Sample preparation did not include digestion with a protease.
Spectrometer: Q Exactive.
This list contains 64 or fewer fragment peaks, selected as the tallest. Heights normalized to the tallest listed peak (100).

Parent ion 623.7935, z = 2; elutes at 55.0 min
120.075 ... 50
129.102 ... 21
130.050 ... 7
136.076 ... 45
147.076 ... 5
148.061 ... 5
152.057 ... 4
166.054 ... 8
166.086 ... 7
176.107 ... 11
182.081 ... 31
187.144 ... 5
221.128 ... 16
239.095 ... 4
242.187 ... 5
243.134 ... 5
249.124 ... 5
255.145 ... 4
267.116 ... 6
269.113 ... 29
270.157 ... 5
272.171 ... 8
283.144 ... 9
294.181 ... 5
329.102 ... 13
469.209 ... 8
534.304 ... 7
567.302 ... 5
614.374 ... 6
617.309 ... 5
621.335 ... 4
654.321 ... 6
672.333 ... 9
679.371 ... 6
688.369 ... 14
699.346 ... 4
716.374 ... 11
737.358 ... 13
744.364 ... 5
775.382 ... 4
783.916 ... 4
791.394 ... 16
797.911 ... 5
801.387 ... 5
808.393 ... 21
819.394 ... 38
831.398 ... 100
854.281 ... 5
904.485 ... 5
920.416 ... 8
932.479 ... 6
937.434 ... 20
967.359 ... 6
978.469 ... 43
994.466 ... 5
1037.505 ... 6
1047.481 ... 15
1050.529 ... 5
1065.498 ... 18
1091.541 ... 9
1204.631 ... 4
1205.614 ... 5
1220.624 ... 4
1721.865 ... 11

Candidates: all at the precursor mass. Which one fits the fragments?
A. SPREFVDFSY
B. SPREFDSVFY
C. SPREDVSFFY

Chosen: A (SPREFVDFSY).

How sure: 0.99
Peak assignments: {"b7": 831.40, "imm Y": 136.08, "b8": 978.47, "y1": 182.08, "y2": 269.11, "b9": 1065.50, "b9-H2O": 1047.48, "b6": 716.37, "a9": 1037.51, "b5": 617.31, "PREFVD internal": 744.36, "b6-NH3": 699.35}